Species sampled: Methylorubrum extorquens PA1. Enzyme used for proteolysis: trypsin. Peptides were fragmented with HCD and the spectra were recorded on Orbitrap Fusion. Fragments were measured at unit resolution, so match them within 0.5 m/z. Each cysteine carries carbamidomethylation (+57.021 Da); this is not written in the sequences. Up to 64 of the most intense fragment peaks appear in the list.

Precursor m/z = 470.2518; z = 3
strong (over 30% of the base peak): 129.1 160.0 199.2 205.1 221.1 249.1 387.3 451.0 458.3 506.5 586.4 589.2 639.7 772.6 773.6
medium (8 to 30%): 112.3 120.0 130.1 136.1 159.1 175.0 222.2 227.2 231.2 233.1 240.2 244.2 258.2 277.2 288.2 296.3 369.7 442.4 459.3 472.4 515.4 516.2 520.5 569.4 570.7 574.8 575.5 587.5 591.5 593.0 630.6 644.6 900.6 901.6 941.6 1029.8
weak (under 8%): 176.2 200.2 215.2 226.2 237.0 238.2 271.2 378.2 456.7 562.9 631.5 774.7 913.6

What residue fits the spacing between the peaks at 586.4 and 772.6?
Observed difference: 186.2. Matching residue: tryptophan (W). Residue mass: 186.1.

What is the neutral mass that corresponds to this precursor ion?
Result 1407.734 Da; calc: (m/z − 1.00728) × 3.

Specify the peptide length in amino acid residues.
Length: 11 residues.

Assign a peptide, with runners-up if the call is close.
MTFEKWQAVIR
Confidence: almost certain, 99%

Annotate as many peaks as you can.
772.6 = y6, 451.0 = y7^2, 586.4 = y5, 639.7 = y10^2, 589.2 = y9^2, 458.3 = y4, 205.1 = a2, 773.6 = y6 M+1, 387.3 = y3, 120.0 = imm. F, 233.1 = b2, 175.0 = y1, 515.4 = y8^2, 900.6 = y7, 288.2 = y2, 587.5 = y5 M+1, 159.1 = imm. W, 1029.8 = y8, 569.4 = y5-NH3, 459.3 = y4 M+1, 901.6 = y7 M+1, 271.2 = y2-NH3, 215.2 = b2-H2O

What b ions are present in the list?
b2.

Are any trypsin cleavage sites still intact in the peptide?
1; cleavage was missed after K5.

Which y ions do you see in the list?
y1, y2, y3, y4, y5, y6, y7, y8, y9 and y10.

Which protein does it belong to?
Acetoacetyl-CoA reductase (phaB, Q9API9), residues 96 to 106; number of other genes with the same peptide: 1.